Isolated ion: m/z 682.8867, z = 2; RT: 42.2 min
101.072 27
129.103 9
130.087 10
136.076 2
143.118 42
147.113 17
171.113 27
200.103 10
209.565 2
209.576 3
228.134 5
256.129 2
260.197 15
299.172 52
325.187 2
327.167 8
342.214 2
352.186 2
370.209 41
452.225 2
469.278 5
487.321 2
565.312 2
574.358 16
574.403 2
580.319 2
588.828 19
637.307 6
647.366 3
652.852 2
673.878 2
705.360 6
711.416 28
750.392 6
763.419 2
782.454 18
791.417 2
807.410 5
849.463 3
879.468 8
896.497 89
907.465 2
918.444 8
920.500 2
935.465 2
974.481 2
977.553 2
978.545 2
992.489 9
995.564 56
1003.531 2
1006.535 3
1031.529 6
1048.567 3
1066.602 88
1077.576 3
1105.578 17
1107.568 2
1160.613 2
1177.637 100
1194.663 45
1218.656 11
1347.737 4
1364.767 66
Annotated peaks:
- y1 +K, 147.113
- y2 +L, 260.197
- y4 +NI, 487.321
- y5 +S, 574.358
- y6 +H, 711.416
- y7 +A, 782.454
- y8 +N, 896.497
- y9 +V, 995.564
- y10 +A, 1066.602
- y11 +Q, 1194.663
- y12^2 +V, 647.366
- b2 +AV, 171.113
- b3 +Q, 299.172
- b4 +A, 370.209
- b5 +V, 469.278
- b8 +NAH, 791.417
- b10 +SN, 992.489
- b11 +I, 1105.578
- b12 +L, 1218.656
- y1-18, 129.103
- y1-17, 130.087
- y8-17, 879.468
- y9-18, 977.553
- y9-17, 978.545
- y11-17, 1177.637
- y11-18^2, 588.828
- b6-18, 565.312
- b10-18, 974.481
- a2, 143.118
- a4, 342.214
- a8, 763.419
- a11, 1077.576
- precursor-18^2, 673.878
- precursor, 1364.767
- int(QA), 200.103
- int(VQ), 228.134
- int(HSNI), 452.225
- imm Q, 101.072
Possible identities: {"AVQAVNAHSNILK": "very strong"}
Mods: none; Calculated monoisotopic mass: 1363.7572 Da; Precursor error: +1.2 ppm; Share of listed intensity explained: 91%; Bonds covered: 12 of 12; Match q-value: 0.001; Protein: MICOS complex subunit MIC60 (IMMT, Q16891); Protein positions: 245-257; Protein's organism: Homo sapiens; Observed mass: 1363.759 Da; Stretches of unproven order: none

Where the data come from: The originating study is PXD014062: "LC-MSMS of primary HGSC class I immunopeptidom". Taxon: Homo sapiens. Sample details: material: ovarian tumor tissue; clinical group: high-grade serous ovarian carcinoma; extract: MHC class I immunoprecipitated peptides (W6/32). Protease treatment was omitted before the peptides were measured. Run on Q Exactive HF.